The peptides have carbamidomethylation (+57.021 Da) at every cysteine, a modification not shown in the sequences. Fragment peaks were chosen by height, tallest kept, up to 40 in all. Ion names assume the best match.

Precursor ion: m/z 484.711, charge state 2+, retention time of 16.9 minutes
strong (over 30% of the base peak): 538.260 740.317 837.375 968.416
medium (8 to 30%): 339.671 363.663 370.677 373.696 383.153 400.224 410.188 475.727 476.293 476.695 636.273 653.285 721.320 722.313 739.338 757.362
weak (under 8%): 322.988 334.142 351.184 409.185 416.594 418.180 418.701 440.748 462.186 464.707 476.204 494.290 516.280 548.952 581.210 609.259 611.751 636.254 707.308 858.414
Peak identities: 538.260 [y4]; 653.285 [y5]; 740.317 [y6]; 837.375 [y7]; 636.254 [y5-NH3]; 722.313 [y6-H2O]; 410.188 [y7-H2O++]; 476.204 [parent-NH3++]; 968.416 [parent]
Candidate: MPSN[+0.9840]EFSR (secure, 99%)
Mods: deamidation on N4
Elemental formula: C40H61N11O15S
Monoisotopic mass: 967.4069 Da
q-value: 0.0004
From protein: Proliferating cellular nuclear antigen 1 (PCNA, Q9M7Q7)
Residues: 139-146
Measured neutral mass: 967.407 Da

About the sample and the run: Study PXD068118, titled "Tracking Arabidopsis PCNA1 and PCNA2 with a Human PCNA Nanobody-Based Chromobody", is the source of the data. The sample comes from Arabidopsis thaliana. Conditions of this sample: material: flower buds; genotype: pPCNA1-PCNA1-TagRFP expressing; treatment: pull-down with RFP-Trap; extract: formaldehyde cross-linked RFP-Trap immunoprecipitate. The peptides come from proteins digested with trypsin. Measured on timsTOF Pro 2.